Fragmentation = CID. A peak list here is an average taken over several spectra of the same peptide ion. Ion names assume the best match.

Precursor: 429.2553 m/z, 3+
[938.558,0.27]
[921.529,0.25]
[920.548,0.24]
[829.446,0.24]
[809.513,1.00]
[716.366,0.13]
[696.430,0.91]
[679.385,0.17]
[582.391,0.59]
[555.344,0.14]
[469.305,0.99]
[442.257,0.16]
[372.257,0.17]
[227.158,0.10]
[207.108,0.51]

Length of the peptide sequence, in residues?
11 residues.

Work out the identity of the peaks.
809.51 -> y7 | 469.31 -> y4 | 696.43 -> y6 | 582.39 -> y5 | 207.11 -> a2 | 938.56 -> y8 | 921.53 -> y8-NH3 | 920.55 -> y8-H2O | 372.26 -> y3

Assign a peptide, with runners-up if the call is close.
SFLELNLPKPK [almost certain]

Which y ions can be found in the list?
y3, y4, y5, y6, y7 and y8.